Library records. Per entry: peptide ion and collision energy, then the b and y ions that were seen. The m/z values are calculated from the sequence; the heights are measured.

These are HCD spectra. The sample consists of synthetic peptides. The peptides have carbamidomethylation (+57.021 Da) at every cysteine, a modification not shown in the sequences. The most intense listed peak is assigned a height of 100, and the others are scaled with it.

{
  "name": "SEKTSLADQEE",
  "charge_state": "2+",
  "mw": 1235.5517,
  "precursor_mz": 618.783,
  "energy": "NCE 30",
  "mass_to_charge": [148.060,217.082,277.103,345.177,359.193,405.162,416.706,446.225,520.189,533.257,545.257,591.226,646.341,704.310,717.378,832.405,960.463,1020.484,1089.506],
  "rel": [100,30,32,10,5,14,25,16,7,15,15,5,41,4,53,47,41,17,15],
  "ann": ["y1","b2","y2","b3","b7²⁺","y3","b8²⁺","b4","y4","b5","b10²⁺","y5","b6","y6","b7","b8","b9","y9","b10"]
}

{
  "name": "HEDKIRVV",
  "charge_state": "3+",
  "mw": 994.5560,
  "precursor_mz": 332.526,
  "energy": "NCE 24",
  "mass_to_charge": [118.086,217.155,243.674,255.619,267.109,307.721,312.161,365.235,373.256,382.136,390.212,429.756,439.746,486.340,510.231,614.435],
  "rel": [11,4,12,6,39,23,12,14,100,47,31,10,16,93,26,2],
  "ann": ["y1","y2","y4²⁺","b4²⁺","b2","y5²⁺","b5²⁺","y6²⁺","y3","b3","b6²⁺","y7²⁺","b7²⁺","y4","b4","y5"]
}

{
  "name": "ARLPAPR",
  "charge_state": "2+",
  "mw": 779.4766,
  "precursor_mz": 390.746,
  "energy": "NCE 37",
  "mass_to_charge": [175.119,220.634,228.146,272.172,277.176,341.230,343.209,355.227,438.282,440.262,509.319,553.346,606.372],
  "rel": [38,16,29,17,1,20,11,4,4,100,46,41,1],
  "ann": ["y1","y4²⁺","b2","y2","y5²⁺","b3","y3","y6²⁺","b4","y4","b5","y5","b6"]
}

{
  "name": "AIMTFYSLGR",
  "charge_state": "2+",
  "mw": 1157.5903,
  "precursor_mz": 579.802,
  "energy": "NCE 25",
  "mass_to_charge": [175.119,185.128,232.140,316.169,345.224,371.698,417.217,422.222,432.257,487.742,564.285,595.320,742.388,843.436,974.476],
  "rel": [7,42,6,10,6,4,7,2,23,22,3,61,59,82,100],
  "ann": ["y1","b2","y2","b3","y3","y6²⁺","b4","y7²⁺","y4","y8²⁺","b5","y5","y6","y7","y8"]
}

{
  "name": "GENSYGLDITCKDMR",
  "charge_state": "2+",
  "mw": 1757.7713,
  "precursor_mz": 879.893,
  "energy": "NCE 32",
  "mass_to_charge": [175.119,187.071,301.114,306.159,388.146,421.186,519.739,549.281,551.210,604.792,686.323,709.312,721.315,729.839,786.861,810.360,836.342,851.382,923.444,1038.471,1151.555,1208.576,1371.640,1453.626],
  "rel": [11,16,13,80,18,11,3,5,3,16,15,20,3,10,16,44,3,3,48,69,21,100,23,10],
  "ann": ["y1","b2","b3","y2","b4","y3","y8²⁺","y4","b5","y10²⁺","y11²⁺","y5","b7","y12²⁺","y13²⁺","y6","b8","y14²⁺","y7","y8","y9","y10","y11","b13"]
}

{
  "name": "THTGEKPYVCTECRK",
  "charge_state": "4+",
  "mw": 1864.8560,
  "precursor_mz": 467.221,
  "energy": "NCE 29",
  "mass_to_charge": [147.113,232.126,239.114,303.214,340.162,397.183,404.855,427.186,447.553,476.721,507.256,509.575,526.226,543.257,558.252,587.271,588.943,592.287,606.779,654.321,670.826,693.335,763.858,853.365,952.434],
  "rel": [20,12,62,4,8,5,54,15,6,16,9,9,30,70,37,7,10,20,100,7,7,19,6,26,9],
  "ann": ["y1","y3²⁺","b2","y2","b3","b4","y9³⁺","y6²⁺","y10³⁺","y7²⁺","b9²⁺","y12³⁺","b5","y13³⁺","y8²⁺","b10²⁺","y14³⁺","y4","y9²⁺","b6","y10²⁺","y5","y12²⁺","y6","y7"]
}

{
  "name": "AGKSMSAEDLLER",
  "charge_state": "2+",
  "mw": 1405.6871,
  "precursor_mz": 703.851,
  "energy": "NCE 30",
  "mass_to_charge": [129.066,175.119,257.161,304.162,344.193,417.246,475.233,530.330,562.265,633.302,639.822,645.357,668.332,762.345,774.399,845.436,877.372,932.468,990.456,1063.509,1150.541,1232.583,1278.636],
  "rel": [1,14,20,5,24,4,16,19,9,3,34,12,18,2,16,31,5,72,2,50,100,2,1],
  "ann": ["b2","y1","b3","y2","b4","y3","b5","y4","b6","b7","y11²⁺","y5","y12²⁺","b8","y6","y7","b9","y8","b10","y9","y10","b12","y11"]
}

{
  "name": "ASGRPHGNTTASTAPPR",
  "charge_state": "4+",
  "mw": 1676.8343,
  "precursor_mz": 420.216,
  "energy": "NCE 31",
  "mass_to_charge": [159.076,175.119,185.116,220.634,272.172,303.659,332.170,369.224,372.199,389.191,437.213,439.715,440.262,490.239,525.757,541.309,569.273,606.311,619.797,628.341,663.332,699.378,777.375,878.423,979.470,1050.508],
  "rel": [4,30,18,2,26,2,2,100,6,17,3,15,23,17,18,11,4,9,1,6,5,1,7,2,2,2],
  "ann": ["b2","y1","y3²⁺","y4²⁺","y2","b6²⁺","b7²⁺","y3","b4","b8²⁺","b14³⁺","b9²⁺","y4","b10²⁺","b11²⁺","y5","b12²⁺","b6","b13²⁺","y6","b7","y7","b8","b9","b10","b11"]
}

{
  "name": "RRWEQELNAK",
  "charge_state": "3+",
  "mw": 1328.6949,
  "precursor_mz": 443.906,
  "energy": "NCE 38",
  "mass_to_charge": [147.113,157.108,218.150,250.148,313.210,314.669,332.193,378.699,443.220,445.277,499.762,556.783,592.302,628.331,756.390,885.433,1112.560],
  "rel": [27,3,10,1,3,15,3,19,100,2,23,57,3,9,2,5,1],
  "ann": ["y1","b2²⁺","y2","b3²⁺","b2","b4²⁺","y3","b5²⁺","b6²⁺","y4","b7²⁺","b8²⁺","b9²⁺","b4","b5","b6","b8"]
}

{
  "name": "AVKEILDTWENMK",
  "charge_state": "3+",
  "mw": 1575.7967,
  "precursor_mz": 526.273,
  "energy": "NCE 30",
  "mass_to_charge": [147.113,171.113,278.153,299.208,327.713,354.163,392.196,404.687,428.250,435.750,521.239,541.334,654.419,703.853,707.318,769.445,808.366,870.493,923.393,1036.477,1149.561],
  "rel": [22,21,14,8,2,11,41,14,30,5,100,74,16,22,97,24,52,10,60,3,2],
  "ann": ["y1","b2","y2","b3","b6²⁺","y5²⁺","y3","y6²⁺","b4","b8²⁺","y4","b5","b6","y11²⁺","y5","b7","y6","b8","y7","y8","y9"]
}

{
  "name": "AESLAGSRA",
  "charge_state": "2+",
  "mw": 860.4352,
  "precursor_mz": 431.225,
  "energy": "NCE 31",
  "mass_to_charge": [201.087,288.119,333.188,390.210,401.203,461.247,574.331,661.363,772.395,790.405],
  "rel": [43,17,4,54,2,100,26,98,4,2],
  "ann": ["b2","b3","y3","y4","b4","y5","y6","y7","b8","y8"]
}

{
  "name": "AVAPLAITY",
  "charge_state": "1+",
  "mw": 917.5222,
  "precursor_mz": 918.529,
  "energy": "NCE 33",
  "mass_to_charge": [171.113,242.150,283.129,339.203,396.213,452.287,467.250,523.324,636.408,677.387,737.456,748.424],
  "rel": [17,22,29,30,5,69,3,100,26,47,6,11],
  "ann": ["b2","b3","y2","b4","y3","b5","y4","b6","b7","y6","b8","y7"]
}